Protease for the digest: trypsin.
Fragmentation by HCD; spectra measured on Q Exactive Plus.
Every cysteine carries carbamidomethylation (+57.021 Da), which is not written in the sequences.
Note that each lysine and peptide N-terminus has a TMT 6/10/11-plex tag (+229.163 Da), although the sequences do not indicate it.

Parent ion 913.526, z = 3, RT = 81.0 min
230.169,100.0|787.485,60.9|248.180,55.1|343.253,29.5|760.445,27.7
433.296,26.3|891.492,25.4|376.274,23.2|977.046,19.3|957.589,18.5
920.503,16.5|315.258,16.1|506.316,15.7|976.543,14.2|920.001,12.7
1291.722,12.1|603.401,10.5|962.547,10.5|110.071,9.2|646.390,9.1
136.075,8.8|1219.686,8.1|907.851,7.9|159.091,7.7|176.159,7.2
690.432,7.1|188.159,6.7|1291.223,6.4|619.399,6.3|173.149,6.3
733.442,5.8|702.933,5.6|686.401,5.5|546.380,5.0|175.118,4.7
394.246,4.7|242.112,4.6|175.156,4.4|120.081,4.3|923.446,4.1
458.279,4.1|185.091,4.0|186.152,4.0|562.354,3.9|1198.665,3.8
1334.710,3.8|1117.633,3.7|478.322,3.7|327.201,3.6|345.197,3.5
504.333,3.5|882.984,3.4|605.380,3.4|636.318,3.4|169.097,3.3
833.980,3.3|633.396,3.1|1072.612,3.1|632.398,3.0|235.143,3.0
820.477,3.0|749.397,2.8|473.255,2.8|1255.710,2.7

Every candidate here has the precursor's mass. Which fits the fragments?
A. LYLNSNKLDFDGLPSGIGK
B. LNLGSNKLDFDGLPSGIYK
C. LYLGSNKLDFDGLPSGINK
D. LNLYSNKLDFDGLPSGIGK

Answer: A
Ion types: b and y; matched: 24 for A, 3 for B, 8 for C and 22 for D.

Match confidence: very high
Explained peaks: {"F immonium": 120.081, "Y immonium": 136.075, "internal PS": 185.091, "intact tag": 230.169, "internal PSG": 242.112, "a1": 315.258, "b1": 343.253, "y1": 376.274, "y6^2": 394.246, "y2": 433.296, "a2": 478.322, "b2": 506.316, "y3": 546.380, "y4": 603.401, "b3": 619.399, "b7^2": 646.390, "y5": 690.432, "b8^2": 702.933, "b4": 733.442, "b9^2": 760.445, "y6": 787.485, "b5": 820.477, "b10^2": 833.980, "b11-17^2": 882.984, "b11^2": 891.492, "prec-17^3": 907.851, "b12^2": 920.001, "b12^2 M+1": 920.503, "y8": 957.589, "b13^2": 976.543, "b13^2 M+1": 977.046, "y9": 1072.612, "y18^2": 1198.665, "y10": 1219.686, "y11": 1334.710}